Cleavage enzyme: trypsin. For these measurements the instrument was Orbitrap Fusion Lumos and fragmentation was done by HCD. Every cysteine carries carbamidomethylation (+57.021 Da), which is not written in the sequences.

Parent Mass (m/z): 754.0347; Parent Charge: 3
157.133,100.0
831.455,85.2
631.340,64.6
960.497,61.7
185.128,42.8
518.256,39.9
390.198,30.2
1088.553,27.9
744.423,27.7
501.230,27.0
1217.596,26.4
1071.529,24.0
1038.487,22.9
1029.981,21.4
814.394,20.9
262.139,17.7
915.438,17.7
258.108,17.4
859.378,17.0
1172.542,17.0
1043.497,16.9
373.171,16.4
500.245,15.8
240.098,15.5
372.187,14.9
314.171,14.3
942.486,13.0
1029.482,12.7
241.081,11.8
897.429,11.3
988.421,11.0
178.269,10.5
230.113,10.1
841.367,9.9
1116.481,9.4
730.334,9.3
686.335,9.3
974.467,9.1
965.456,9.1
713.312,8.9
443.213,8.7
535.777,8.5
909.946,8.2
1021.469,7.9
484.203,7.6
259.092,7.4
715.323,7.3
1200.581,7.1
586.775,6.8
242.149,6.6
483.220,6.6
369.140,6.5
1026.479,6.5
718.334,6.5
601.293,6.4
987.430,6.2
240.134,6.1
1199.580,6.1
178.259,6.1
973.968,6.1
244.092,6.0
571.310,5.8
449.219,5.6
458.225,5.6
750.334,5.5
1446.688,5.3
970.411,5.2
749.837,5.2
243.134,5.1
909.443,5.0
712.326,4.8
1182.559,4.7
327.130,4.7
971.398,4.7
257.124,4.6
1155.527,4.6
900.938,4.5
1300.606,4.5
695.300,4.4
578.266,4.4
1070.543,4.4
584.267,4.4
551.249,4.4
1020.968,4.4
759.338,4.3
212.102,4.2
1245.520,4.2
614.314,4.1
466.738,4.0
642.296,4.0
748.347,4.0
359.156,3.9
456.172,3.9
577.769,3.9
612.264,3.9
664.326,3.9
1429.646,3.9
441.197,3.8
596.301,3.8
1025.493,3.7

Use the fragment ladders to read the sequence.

In neutral form, the 3+ precursor at m/z 754.0347 has a mass of 2259.082 Da.

Take water plus a proton (19.018) as the start and read the y series from the C-terminus:
y2 262.139: +243.121 = a gap that fits D + K, or R + S (order open)
y3 390.198: +128.059 = Q
y4 518.256: +128.058 = Q
y5 631.340: +113.084 = L/I
y6 744.423: +113.083 = L/I
y7 831.455: +87.032 = S
y8 960.497: +129.042 = E
y9 1088.553: +128.056 = Q
y10 1217.596: +129.043 = E
Beyond the last y ion, up to the whole peptide (MH+): 1042.49 = an open gap

b series | from N-terminus | start H+ (1.007):
b2 185.128: +184.121 = a gap that fits A + L/I (order open)
b3 314.171: +129.043 = E
b4 443.213: +129.042 = E
b5 571.310: +128.097 = K
b6 686.335: +115.025 = D
b7 814.394: +128.059 = Q
b8 915.438: +101.044 = T
b9 1043.497: +128.059 = Q
b10 1172.542: +129.045 = E
b11 1300.606: +128.064 = Q
b12 1429.646: +129.040 = E

These singly charged ions give only part of the sequence: <184.121>EEKDQTQEQESLLQQ<243.121>. Leu and Ile weigh the same, so both are written L.

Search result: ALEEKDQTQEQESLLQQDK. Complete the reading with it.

Gap 184.121 -> AL (184.121)
Gap 243.121 -> DK (243.122)
Total: 2259.087 Da calculated, 2259.082 Da from the precursor.

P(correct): 0.99
Peaks accounted for: 157.133 -> a2 | 185.128 -> b2 | 212.102 -> internal QT-H2O | 230.113 -> internal QT | 240.098 -> internal QE-H2O | 241.081 -> internal EE-H2O | 242.149 -> internal LQ | 243.134 -> internal LE | 244.092 -> internal DQ | 257.124 -> internal QQ | 258.108 -> internal QE | 259.092 -> internal EE | 262.139 -> y2 | 314.171 -> b3 | 359.156 -> internal TQE | 372.187 -> y3-H2O | 373.171 -> y3-NH3 | 390.198 -> y3 | 443.213 -> b4 | 449.219 -> b8-H2O++ | 458.225 -> b8++ | 500.245 -> y4-H2O | 501.230 -> y4-NH3 | 518.256 -> y4 | 535.777 -> y9-H2O++ | 571.310 -> b5 | 577.769 -> b10-H2O++ | 578.266 -> b10-NH3++ | 586.775 -> b10++ | 614.314 -> y5-NH3 | 631.340 -> y5 | 642.296 -> b11-NH3++ | 664.326 -> y11-H2O++ | 686.335 -> b6 | 715.323 -> b12++ | 744.423 -> y6 | 749.837 -> b13-H2O++ | 750.334 -> b13-NH3++ | 814.394 -> b7 | 831.455 -> y7 | 897.429 -> b8-H2O | 900.938 -> y15-NH3++ | 909.443 -> y15++ | 909.946 -> y15++ isotope | 915.438 -> b8 | 942.486 -> y8-H2O | 960.497 -> y8 | 965.456 -> y16-NH3++ | 973.968 -> y16++ | 974.467 -> y16++ isotope | 1025.493 -> b9-H2O | 1026.479 -> b9-NH3 | 1029.482 -> y17-H2O++ | 1029.981 -> y17-NH3++ | 1038.487 -> y17++ | 1043.497 -> b9 | 1070.543 -> y9-H2O | 1071.529 -> y9-NH3 | 1088.553 -> y9 | 1172.542 -> b10 | 1199.580 -> y10-H2O | 1200.581 -> y10-NH3 | 1217.596 -> y10 | 1300.606 -> b11 | 1429.646 -> b12